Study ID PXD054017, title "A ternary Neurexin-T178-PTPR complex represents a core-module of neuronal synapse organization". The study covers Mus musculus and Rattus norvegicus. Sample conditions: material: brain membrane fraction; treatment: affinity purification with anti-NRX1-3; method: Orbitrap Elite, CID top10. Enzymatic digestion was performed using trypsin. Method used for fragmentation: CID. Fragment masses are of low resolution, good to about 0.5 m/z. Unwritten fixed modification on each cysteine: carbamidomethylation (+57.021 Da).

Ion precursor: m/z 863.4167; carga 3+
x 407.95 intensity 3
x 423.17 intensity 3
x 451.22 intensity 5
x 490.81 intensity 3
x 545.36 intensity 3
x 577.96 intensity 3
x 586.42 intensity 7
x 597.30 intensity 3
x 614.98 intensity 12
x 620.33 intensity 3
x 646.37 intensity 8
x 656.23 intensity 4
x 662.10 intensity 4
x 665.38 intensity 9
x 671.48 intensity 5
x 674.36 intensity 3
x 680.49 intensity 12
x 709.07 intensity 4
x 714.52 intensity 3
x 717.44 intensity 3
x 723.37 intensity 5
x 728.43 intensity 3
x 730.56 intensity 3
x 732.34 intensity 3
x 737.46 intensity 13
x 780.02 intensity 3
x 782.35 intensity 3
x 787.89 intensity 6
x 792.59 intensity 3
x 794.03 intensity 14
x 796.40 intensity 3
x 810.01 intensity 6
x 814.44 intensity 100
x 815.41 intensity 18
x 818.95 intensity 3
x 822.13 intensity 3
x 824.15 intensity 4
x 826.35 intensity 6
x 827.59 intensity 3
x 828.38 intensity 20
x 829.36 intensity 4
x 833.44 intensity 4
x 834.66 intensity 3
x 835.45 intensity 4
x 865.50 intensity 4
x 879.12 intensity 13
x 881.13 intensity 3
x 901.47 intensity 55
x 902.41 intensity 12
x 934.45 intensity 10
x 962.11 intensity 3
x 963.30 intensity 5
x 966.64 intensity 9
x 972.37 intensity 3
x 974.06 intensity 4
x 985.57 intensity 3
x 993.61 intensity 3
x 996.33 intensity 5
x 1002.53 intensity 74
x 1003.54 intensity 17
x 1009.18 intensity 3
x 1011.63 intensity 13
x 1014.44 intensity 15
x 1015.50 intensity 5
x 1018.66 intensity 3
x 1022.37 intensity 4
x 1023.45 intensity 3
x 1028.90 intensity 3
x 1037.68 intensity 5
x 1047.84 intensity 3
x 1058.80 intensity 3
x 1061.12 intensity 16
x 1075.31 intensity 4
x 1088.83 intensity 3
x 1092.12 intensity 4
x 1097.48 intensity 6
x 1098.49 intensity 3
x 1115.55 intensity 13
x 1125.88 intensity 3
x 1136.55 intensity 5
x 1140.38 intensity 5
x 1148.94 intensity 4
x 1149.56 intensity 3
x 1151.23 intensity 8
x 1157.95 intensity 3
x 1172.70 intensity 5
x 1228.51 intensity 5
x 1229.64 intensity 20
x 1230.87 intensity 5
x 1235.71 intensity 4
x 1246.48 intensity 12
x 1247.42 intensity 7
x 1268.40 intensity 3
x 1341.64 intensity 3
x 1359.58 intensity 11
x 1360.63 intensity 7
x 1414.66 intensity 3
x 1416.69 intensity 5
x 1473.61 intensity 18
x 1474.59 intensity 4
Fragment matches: 814.44 (y7), 1002.53 (y9), 901.47 (y8), 1229.64 (y12), 828.38 (b6), 1473.61 (b12), 815.41 (y7 M+1), 1003.54 (y9 M+1), 1014.44 (b7), 794.03 (b13++), 879.12 (b15-H2O++), 737.46 (b12++ or y14++), 1115.55 (y10), 1246.48 (b9), 680.49 (b10++), 902.41 (y8 M+1), 1359.58 (b10), 665.38 (b5), 1151.23 (b20++), 586.42 (y5), 1247.42 (b9 M+1), 1360.63 (b10 M+1), 787.89 (y15++), 1172.70 (y11), 1015.50 (b7 M+1), 1416.69 (b11), 1228.51 (b9-H2O), 829.36 (b6 M+1), 1474.59 (b12 M+1), 796.40 (y7-H2O), 717.44 (y6)
Peptide call: ICFDEYWTMIGGITSPMANLIR (99%)
PTMs: only the fixed ones | Elemental formula: C116H178N28O33S3 | Theoretical neutral mass: 2587.2273 Da | Share of listed intensity explained: 64% | Residues the ladder does not order: I1-E5, T8-M9, A18-L20, I21-R22